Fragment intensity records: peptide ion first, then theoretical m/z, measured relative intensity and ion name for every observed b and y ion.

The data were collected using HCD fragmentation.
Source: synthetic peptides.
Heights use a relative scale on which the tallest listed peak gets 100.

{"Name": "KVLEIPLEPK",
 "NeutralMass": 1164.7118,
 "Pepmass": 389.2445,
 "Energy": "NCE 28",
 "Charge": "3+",
 "data": [[147.1128,7,"y1"],[228.1707,3,"b2"],[235.6523,1,"b4²⁺"],[244.1656,85,"y2"],[292.1761,71,"y5²⁺"],[341.2547,10,"b3"],[373.2082,8,"y3"],[470.2973,66,"b4"],[486.2922,25,"y4"],[583.3450,100,"y5"]]}

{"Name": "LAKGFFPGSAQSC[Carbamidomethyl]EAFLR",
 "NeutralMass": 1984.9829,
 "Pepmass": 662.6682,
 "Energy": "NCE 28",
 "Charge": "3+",
 "data": [[175.1190,11,"y1"],[185.1284,5,"b2"],[288.2030,11,"y2"],[313.2234,1,"b3"],[381.2209,4,"b7²⁺"],[398.1945,7,"y6²⁺"],[409.7316,5,"b8²⁺"],[435.2714,15,"y3"],[441.7105,5,"y7²⁺"],[453.2476,8,"b9²⁺"],[488.7662,3,"b10²⁺"],[505.7398,5,"y8²⁺"],[506.3085,28,"y4"],[517.3133,9,"b5"],[541.2584,1,"y9²⁺"],[596.3115,3,"b12²⁺"],[635.3511,35,"y5"],[661.8115,44,"y12²⁺"],[664.3817,54,"b6"],[735.3457,6,"y13²⁺"],[795.3818,50,"y6"],[818.4559,11,"b8"],[882.4138,100,"y7"],[901.4382,3,"y16²⁺"],[905.4880,14,"b9"],[936.9567,12,"y17²⁺"],[976.5251,17,"b10"],[1010.4724,34,"y8"],[1081.5095,9,"y9"],[1104.5836,6,"b11"],[1168.5415,2,"y10"],[1191.6157,2,"b12"],[1225.5630,7,"y11"]]}

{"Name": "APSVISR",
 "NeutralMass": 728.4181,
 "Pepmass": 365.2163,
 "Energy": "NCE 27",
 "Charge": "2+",
 "data": [[169.0972,15,"b2"],[175.1190,4,"y1"],[256.1292,4,"b3"],[262.1510,6,"y2"],[329.6978,82,"y6²⁺"],[375.2350,28,"y3"],[474.3035,24,"y4"],[561.3355,100,"y5"],[658.3882,13,"y6"]]}

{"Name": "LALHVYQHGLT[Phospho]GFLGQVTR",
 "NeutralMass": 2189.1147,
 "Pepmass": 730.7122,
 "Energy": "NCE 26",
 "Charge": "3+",
 "data": [[175.1190,12,"y1"],[185.1284,37,"b2"],[276.1666,9,"y2"],[375.2350,10,"y3"],[435.2714,42,"b4"],[481.7640,33,"b8²⁺"],[503.2936,12,"y4"],[510.2747,75,"b9²⁺"],[534.3398,32,"b5"],[560.3151,99,"y5"],[566.8167,77,"b10²⁺"],[614.8079,15,"y11²⁺"],[657.3237,11,"b11²⁺"],[673.3992,72,"y6"],[683.3374,29,"y12²⁺"],[685.8345,19,"b12²⁺"],[759.3687,44,"b13²⁺"],[815.9107,38,"b14²⁺"],[820.4676,18,"y7"],[825.4617,23,"b7"],[828.8983,65,"y14²⁺"],[877.4890,100,"y8"],[878.4326,78,"y15²⁺"],[946.9620,65,"y16²⁺"],[962.5207,40,"b8"],[1003.5040,17,"y17²⁺"],[1058.5031,12,"y9"],[1228.6085,20,"y11"]]}